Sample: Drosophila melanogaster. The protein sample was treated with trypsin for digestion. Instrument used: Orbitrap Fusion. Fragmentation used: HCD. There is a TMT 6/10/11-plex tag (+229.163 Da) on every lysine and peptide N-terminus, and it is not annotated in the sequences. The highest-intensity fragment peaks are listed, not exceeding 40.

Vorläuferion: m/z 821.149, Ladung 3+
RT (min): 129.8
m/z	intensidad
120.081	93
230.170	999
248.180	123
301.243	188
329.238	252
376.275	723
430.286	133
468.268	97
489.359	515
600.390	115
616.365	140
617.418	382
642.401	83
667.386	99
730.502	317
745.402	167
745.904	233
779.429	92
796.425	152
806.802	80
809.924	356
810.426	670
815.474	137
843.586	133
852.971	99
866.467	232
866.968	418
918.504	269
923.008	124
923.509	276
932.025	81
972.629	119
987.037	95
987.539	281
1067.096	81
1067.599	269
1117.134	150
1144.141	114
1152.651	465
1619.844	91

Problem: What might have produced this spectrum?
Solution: VTWYRPTNLEELLQLK (prob. 99%)

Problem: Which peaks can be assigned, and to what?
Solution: tag ion = 230.17, a1 = 301.24, b1 = 329.24, y1 = 376.28, b2 = 430.29, b5^2 = 468.27, y2 = 489.36, y3-NH3 = 600.39, b3 = 616.37, y3 = 617.42, y4 = 730.50, b10^2 = 745.40, b10^2 iso1 = 745.90, b4 = 779.43, b11^2 = 809.92, b11^2 iso1 = 810.43, precursor-NH3^3 = 815.47, y5 = 843.59, b12^2 = 866.47, b12^2 iso1 = 866.97, b5-NH3 = 918.50, b13^2 = 923.01, y6 = 972.63, b14^2 = 987.04, y15^2 = 1067.10

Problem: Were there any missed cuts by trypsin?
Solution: No missed sites.

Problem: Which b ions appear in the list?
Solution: b1, b2, b3, b4, b5, b10, b11, b12, b13 and b14.

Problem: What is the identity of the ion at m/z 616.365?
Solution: Identity of m/z 616.365: b3 - the first 3 residues (VTW), charge 1+.

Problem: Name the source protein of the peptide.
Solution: Xanthine dehydrogenase (ry, P10351), residues 232 to 247.